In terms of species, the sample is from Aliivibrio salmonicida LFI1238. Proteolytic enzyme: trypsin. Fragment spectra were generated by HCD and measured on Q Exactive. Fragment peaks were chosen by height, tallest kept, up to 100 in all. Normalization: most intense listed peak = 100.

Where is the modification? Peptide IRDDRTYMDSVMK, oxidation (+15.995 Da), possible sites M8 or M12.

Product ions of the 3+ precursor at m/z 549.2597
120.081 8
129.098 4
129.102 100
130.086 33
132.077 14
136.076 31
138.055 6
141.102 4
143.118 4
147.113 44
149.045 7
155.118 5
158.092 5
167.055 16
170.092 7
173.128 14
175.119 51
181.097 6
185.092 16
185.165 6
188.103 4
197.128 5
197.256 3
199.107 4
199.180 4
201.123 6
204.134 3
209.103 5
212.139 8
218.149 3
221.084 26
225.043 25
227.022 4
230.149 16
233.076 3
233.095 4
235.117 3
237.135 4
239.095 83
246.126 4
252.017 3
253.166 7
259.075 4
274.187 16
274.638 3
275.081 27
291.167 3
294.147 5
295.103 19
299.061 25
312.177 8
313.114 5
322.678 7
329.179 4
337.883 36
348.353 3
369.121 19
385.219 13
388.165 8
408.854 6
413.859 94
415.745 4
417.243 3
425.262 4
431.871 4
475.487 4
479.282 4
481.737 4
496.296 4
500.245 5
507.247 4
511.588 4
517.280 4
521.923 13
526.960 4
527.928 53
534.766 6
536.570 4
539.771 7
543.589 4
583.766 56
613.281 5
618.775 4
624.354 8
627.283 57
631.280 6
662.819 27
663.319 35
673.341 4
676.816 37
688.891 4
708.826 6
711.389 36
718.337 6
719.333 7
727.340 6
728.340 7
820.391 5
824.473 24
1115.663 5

The peptide is IRDDRTYMDSVM[Oxidation]K, with the modification on M12. Take b9^2 at 583.766, b10^2 at 627.283 and b11^2 at 676.816: this evidence fits M12 and not M8.

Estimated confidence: 0.99
Peak assignments: y1-H2O (129.10) | y1-NH3 (130.09) | imm. Y (136.08) | y1 (147.11) | y2-CH4SO (230.15) | b2-NH3 (253.17) | y2 (294.15) | b3 (385.22) | b4 (500.25) | precursor-CH4SO^3 (527.93) | precursor-NH3^3 (543.59) | b9^2 (583.77) | b10-NH3^2 (618.78) | b10^2 (627.28) | y10^2 (631.28) | b11^2 (676.82)
Further peaks fit a co-eluting peptide: NC[Carbamidomethyl]LSQAIHR (2+, m/z 549.78): y1 (175.12) | b2 (275.08) | y2 (312.18) | b3 (388.17) | y3 (425.26) | y4 (496.30) | y5 (624.35) | y6 (711.39) | y7 (824.47)